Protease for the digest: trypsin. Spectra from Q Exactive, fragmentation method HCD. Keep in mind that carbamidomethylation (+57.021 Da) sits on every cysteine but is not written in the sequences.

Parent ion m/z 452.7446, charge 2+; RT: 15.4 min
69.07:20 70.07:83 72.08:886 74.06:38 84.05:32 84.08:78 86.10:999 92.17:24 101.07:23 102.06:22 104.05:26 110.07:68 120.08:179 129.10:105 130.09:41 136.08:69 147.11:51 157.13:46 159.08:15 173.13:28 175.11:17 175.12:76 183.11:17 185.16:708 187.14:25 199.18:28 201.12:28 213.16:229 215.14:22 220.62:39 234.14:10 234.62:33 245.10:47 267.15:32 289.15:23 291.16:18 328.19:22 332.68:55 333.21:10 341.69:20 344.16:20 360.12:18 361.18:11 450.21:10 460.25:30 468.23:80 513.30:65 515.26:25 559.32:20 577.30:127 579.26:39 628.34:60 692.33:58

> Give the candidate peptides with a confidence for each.
- VLDPM(ox)VSK (99%)

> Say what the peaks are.
immonium P at 70.07, immonium V at 72.08, immonium K-NH3 at 84.08, immonium L/I at 86.10, immonium M at 104.05, y1-H2O at 129.10, y1-NH3 at 130.09, y1 at 147.11, a2 at 185.16, b2 at 213.16, y2 at 234.14, internal-PM(ox) at 245.10, y5++ at 289.15, b3 at 328.19, y3 at 333.21, internal-PM(ox)V at 344.16, internal-DPM(ox) at 360.12, y5-CH4SO at 513.30, y5 at 577.30, y6 at 692.33
Looks chimeric with: RSSHITIVVADR (3+), giving y1 at 175.12, y3 at 361.18, y4 at 460.25, b4 at 468.23, y5 at 559.32